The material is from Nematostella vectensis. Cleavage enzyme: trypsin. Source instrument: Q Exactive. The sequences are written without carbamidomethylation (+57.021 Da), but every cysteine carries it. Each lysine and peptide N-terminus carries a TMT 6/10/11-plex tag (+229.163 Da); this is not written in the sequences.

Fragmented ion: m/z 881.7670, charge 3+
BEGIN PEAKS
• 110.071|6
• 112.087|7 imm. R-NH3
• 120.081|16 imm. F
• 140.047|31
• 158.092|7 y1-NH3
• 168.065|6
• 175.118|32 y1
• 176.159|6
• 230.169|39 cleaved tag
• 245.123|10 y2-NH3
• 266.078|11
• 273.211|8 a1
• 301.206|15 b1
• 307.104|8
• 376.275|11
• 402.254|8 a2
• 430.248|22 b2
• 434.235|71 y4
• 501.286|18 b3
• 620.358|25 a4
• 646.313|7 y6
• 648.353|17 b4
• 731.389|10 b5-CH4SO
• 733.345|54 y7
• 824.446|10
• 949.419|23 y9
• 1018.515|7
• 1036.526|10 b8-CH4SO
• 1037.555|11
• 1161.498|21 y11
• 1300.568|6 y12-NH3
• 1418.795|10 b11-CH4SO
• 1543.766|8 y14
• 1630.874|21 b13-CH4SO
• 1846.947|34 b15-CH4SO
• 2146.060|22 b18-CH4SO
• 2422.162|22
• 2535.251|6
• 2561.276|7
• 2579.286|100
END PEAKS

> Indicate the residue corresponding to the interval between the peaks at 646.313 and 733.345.
Spacing 87.032 -> serine (S), residue mass 87.032.

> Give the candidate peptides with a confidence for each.
- AEAFM(+15.99)FGTIIRPDTDSPDTASR (prob. 99%)

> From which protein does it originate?
START domain-containing protein (NEMVEDRAFT_v1g240754, A7RUB3), residues 172 to 193.

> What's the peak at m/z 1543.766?
That's y14 at m/z 1543.766, in other words the last 14 residues (IIRPDTDSPDTASR), charge 1+.